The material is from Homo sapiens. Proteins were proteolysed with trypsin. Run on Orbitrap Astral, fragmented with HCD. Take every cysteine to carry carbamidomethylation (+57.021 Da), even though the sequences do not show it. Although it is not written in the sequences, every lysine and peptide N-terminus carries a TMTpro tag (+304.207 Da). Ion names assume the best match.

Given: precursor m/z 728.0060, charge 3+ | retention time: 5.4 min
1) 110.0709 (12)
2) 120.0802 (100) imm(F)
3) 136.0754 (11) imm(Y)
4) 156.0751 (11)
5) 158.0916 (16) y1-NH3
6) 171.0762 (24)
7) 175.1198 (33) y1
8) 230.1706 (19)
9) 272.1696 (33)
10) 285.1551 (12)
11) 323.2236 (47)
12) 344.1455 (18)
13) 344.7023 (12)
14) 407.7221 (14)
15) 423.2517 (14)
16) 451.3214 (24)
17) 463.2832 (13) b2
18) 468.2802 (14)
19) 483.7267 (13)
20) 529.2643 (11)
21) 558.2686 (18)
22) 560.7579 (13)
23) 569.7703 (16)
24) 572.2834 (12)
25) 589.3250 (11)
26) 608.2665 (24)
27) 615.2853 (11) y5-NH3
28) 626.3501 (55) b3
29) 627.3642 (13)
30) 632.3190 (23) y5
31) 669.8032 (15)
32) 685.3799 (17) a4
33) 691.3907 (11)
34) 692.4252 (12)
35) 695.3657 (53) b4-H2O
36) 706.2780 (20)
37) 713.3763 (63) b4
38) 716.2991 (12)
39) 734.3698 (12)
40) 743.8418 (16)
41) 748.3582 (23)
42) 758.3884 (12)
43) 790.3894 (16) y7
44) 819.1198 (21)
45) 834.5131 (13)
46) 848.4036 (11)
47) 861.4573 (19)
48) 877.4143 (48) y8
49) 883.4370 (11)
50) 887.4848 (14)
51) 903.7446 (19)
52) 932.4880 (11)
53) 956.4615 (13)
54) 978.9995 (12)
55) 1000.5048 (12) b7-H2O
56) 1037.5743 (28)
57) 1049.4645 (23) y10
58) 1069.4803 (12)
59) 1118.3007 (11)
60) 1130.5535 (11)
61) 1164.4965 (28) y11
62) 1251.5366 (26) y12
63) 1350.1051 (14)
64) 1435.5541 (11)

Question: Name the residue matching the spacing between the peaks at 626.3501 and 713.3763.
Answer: The separation is 87.0262, consistent with serine (S) at residue mass 87.0320.

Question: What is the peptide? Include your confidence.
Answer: TGYSFASDGDSGTCSPLR
Estimated probability: 99%

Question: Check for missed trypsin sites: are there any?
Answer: Missed sites: 0.

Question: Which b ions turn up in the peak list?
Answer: b2, b3 and b4.

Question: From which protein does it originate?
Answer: Alpha-adducin (ADD1, P35611), residues 417 to 434.